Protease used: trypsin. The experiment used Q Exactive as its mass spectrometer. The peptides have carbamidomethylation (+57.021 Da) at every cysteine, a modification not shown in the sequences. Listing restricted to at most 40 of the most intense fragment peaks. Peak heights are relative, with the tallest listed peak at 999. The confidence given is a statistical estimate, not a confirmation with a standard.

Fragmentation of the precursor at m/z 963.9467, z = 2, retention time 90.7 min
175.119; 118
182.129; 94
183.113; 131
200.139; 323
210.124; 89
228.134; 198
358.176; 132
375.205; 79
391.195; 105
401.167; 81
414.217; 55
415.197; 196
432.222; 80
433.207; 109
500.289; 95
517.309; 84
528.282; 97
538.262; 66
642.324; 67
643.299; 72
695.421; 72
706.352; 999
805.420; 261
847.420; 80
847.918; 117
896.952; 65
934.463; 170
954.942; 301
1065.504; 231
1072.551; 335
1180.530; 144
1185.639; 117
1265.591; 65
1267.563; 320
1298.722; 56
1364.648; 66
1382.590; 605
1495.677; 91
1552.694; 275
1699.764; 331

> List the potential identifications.
QVFGIDSDMEVPAFSER (confident, 99%)

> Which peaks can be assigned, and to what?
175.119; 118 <y1+>
182.129; 94 <unknown>
183.113; 131 <unknown>
200.139; 323 <a2+>
210.124; 89 <b2-H2O+>
228.134; 198 <b2+>
358.176; 132 <b3-NH3+>
375.205; 79 <b3+>
391.195; 105 <y3+>
401.167; 81 <unknown>
414.217; 55 <b4-H2O+>
415.197; 196 <b4-NH3+>
432.222; 80 <b4+>
433.207; 109 <internal FGID>
500.289; 95 <unknown>
517.309; 84 <unknown>
528.282; 97 <b5-NH3+>
538.262; 66 <y4+>
642.324; 67 <b6-H2O+>
643.299; 72 <unknown>
695.421; 72 <unknown>
706.352; 999 <y6+>
805.420; 261 <y7+>
847.420; 80 <unknown>
847.918; 117 <unknown>
896.952; 65 <unknown>
934.463; 170 <y8+>
954.942; 301 <precursor-H2O++>
1065.504; 231 <y9+>
1072.551; 335 <unknown>
1180.530; 144 <y10+>
1185.639; 117 <unknown>
1265.591; 65 <unknown>
1267.563; 320 <y11+>
1298.722; 56 <unknown>
1364.648; 66 <unknown>
1382.590; 605 <y12+>
1495.677; 91 <y13+>
1552.694; 275 <y14+>
1699.764; 331 <y15+>